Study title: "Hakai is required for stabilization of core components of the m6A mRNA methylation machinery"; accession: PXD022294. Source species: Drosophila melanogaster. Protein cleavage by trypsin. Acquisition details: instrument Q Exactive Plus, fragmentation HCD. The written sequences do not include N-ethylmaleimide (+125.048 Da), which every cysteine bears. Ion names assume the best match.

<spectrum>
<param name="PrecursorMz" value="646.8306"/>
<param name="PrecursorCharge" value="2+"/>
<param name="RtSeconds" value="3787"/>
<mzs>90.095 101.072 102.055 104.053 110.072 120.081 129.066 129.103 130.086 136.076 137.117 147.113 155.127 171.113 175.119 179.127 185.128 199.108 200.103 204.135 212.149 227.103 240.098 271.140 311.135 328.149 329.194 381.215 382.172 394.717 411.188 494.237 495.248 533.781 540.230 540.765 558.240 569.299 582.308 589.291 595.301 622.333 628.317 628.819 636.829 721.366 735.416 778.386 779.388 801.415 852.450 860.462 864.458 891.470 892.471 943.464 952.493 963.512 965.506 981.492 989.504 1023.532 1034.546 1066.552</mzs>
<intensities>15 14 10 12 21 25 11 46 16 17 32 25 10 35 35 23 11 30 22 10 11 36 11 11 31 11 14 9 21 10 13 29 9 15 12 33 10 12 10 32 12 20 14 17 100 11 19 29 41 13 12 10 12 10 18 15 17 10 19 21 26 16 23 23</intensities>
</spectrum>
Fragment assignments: 175.12 = y1+ | 494.24 = y4+ | 622.33 = y5+ | 735.42 = y6+ | 864.46 = y7+ | 965.51 = y8+ | 1066.55 = y9+ | 533.78 = y9++ | 569.30 = y10++ | 227.10 = b2+ | 328.15 = b3+ | 558.24 = b5+ | 411.19 = b4-H2O+ | 540.23 = b5-H2O+ | 199.11 = a2+ | 102.06 = imm. E | 120.08 = imm. F
Best match: (+26)-EATTELKGFDR (probable)
PTMs: an acetaldehyde adduct on the N-terminus | Calculated mass: 1291.6408 Da | Precursor error: +4.5 ppm | Matched intensity: 26% | Backbone bonds with an ion: 8 of 10 | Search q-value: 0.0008 | Measured neutral mass: 1291.647 Da | Order not fixed by the main ion series: G8-D10